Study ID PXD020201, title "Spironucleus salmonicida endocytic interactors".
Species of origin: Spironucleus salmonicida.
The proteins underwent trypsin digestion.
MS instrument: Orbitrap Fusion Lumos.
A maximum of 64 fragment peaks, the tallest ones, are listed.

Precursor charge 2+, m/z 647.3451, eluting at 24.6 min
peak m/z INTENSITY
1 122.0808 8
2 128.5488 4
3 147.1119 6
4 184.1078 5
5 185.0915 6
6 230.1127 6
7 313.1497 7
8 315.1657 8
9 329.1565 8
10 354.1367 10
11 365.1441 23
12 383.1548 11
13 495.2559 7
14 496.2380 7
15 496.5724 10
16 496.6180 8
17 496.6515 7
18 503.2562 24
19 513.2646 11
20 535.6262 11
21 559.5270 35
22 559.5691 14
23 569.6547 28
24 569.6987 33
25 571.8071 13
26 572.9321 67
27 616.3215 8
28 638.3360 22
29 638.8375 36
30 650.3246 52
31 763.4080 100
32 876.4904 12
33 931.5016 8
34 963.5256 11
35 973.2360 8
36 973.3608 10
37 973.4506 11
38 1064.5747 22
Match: QTTSILFGNNAK
Confidence in the match: 0.99
Theoretical neutral mass: 1292.6725 Da; Bond coverage: 7 of 11; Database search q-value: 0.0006; Protein's organism: Spironucleus salmonicida; Residues whose order the peaks leave open: Q1-T2, G8-A11
Ion assignments: y1 = 147.1119, b2 = 230.1127, b3-H2O = 313.1497, y3-NH3 = 315.1657, y5 = 503.2562, b5-H2O = 513.2646, precursor-H2O++ = 638.3360, y6 = 650.3246, y7 = 763.4080, y8 = 876.4904, y9 = 963.5256, y10 = 1064.5747